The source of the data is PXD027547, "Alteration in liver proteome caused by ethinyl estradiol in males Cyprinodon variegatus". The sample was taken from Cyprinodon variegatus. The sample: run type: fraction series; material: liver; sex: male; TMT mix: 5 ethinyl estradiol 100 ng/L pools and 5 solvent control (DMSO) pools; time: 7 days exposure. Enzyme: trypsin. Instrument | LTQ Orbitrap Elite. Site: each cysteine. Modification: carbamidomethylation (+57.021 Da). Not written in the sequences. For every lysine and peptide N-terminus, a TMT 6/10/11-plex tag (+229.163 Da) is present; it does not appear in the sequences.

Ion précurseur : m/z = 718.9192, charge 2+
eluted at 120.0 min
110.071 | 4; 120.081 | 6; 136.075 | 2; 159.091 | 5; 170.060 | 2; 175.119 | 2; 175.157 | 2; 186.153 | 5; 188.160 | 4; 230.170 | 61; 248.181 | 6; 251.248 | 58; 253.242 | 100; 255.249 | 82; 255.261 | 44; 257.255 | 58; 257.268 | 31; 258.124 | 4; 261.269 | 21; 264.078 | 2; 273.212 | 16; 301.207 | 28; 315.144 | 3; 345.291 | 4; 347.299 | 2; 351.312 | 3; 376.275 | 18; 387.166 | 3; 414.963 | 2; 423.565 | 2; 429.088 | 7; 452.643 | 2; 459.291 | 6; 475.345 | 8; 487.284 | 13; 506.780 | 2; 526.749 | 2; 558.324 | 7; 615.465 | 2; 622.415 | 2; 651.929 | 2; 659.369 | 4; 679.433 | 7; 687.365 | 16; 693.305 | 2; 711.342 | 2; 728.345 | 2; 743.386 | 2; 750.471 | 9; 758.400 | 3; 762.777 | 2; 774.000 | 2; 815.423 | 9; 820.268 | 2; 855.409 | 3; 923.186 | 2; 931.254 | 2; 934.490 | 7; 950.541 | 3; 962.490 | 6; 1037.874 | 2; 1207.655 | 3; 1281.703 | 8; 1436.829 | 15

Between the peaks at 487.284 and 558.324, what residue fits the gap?
The spacing comes out at 71.040. That corresponds to alanine (A), residue mass 71.037.

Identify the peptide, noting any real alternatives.
AWAEAGFVK
Probability: 99%

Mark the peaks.
376.275 -> y1; 475.345 -> y2; 622.415 -> y3; 679.433 -> y4; 750.471 -> y5; 950.541 -> y7; 301.207 -> b1; 487.284 -> b2; 558.324 -> b3; 687.365 -> b4; 758.400 -> b5; 815.423 -> b6; 962.490 -> b7; 273.212 -> a1; 459.291 -> a2; 659.369 -> a4; 1436.829 -> p; 387.166 -> internal WAE; 120.081 -> imm. F; 159.091 -> imm. W; 230.170 -> tag ion

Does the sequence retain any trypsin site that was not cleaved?
No, none.

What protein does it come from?
Transketolase (A0A3Q2CQS2), residues 85 to 93.

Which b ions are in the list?
b1, b2, b3, b4, b5, b6 and b7.